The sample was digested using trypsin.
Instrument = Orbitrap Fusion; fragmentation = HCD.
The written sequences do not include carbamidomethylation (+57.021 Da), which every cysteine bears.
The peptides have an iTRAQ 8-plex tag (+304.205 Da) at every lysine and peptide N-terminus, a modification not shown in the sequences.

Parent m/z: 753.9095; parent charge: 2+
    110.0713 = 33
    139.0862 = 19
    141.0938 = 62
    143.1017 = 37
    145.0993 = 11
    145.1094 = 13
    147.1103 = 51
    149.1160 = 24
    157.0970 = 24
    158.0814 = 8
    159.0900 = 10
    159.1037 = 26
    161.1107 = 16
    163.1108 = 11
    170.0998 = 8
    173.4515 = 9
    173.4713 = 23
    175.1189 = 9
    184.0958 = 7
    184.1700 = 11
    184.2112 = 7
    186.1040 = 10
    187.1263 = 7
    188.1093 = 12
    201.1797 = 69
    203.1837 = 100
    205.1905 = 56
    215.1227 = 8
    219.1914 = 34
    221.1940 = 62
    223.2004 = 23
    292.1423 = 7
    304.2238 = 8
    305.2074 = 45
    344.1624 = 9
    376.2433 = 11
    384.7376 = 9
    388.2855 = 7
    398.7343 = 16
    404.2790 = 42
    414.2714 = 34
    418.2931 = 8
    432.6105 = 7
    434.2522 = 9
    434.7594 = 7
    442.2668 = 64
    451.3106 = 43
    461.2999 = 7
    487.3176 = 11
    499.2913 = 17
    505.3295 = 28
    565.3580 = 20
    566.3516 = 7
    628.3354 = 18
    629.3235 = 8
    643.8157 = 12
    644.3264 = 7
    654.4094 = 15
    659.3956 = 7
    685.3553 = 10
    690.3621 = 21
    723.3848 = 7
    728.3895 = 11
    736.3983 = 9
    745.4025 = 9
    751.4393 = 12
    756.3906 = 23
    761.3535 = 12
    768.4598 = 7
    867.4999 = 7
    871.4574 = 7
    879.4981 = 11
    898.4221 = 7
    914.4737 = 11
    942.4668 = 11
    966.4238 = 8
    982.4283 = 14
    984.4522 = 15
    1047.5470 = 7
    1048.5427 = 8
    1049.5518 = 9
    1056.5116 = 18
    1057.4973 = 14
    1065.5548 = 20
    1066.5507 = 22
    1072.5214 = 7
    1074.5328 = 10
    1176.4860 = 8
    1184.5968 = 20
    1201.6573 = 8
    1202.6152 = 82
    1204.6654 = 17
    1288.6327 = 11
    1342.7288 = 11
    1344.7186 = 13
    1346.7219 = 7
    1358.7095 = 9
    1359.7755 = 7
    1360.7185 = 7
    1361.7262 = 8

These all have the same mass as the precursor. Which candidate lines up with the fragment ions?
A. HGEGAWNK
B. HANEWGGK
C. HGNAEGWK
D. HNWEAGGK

A.

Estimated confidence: very high, 99%
Fragment assignments: Imm-H 110.0713, Imm-W 159.0900, a1+ 414.2714, b1+ 442.2668, y1+ 451.3106, b2+ 499.2913, y2+ 565.3580, b3+ 628.3354, b4+ 685.3553, p-NH3++ 745.4025, y3+ 751.4393, b5+ 756.3906, y5+ 879.4981, a6+ 914.4737, b6+ 942.4668, y7-H2O+ 1047.5470, y7-NH3+ 1048.5427, y7-NH3+ M+1 1049.5518, b7+ 1056.5116, y7+ 1065.5548, y7+ M+1 1066.5507